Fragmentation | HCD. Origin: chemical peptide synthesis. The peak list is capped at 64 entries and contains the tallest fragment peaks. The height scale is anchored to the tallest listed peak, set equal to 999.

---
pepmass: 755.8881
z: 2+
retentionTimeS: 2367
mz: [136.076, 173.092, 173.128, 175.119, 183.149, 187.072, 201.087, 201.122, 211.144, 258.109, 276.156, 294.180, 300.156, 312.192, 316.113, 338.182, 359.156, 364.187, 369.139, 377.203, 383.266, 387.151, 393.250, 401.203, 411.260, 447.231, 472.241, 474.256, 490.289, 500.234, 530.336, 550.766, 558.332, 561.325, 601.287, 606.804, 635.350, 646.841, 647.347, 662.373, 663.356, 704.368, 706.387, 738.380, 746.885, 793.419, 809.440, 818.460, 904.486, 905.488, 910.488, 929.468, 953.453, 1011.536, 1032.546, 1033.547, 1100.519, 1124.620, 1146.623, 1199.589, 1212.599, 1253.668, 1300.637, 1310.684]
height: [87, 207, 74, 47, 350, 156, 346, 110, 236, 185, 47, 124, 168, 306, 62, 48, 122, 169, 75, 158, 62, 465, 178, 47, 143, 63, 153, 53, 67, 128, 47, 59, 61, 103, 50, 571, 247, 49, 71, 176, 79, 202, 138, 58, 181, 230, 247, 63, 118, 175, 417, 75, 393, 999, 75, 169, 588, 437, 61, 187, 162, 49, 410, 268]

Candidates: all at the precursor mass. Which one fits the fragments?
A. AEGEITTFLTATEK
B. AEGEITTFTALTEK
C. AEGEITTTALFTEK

B, AEGEITTFTALTEK.

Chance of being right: 99%
Explained peaks: 276.156 (y(2) +EK) | 377.203 (y(3) +T) | 490.289 (y(4) +L) | 561.325 (y(5) +A) | 662.373 (y(6) +T) | 809.440 (y(7) +F) | 910.488 (y(8) +T) | 1011.536 (y(9) +T) | 1124.620 (y(10) +I) | 1253.668 (y(11) +E) | 1310.684 (y(12) +G) | 201.087 (b(2) +AE) | 258.109 (b(3) +G) | 387.151 (b(4) +E) | 500.234 (b(5) +I) | 601.287 (b(6) +T) | 447.231 (y(8)-NH3^2) | 646.841 (y(12)-H2O^2) | 369.139 (b(4)-H2O) | 173.092 (a(2)) | 359.156 (a(4)) | 472.241 (a(5)) | 746.885 (prec-H2O^2) | 187.072 (internal EG) | 300.156 (internal GEI) | 316.113 (internal EGE) | 401.203 (internal GEIT)
Another precursor seems to contribute: SIYIQSIGSLGNTR (2+), giving 175.119 (y(1)) | 201.122 (b(2)) | 364.187 (b(3)) | 647.347 (y(6)) | 704.368 (y(7)) | 904.486 (y(9)) | 1032.546 (y(10))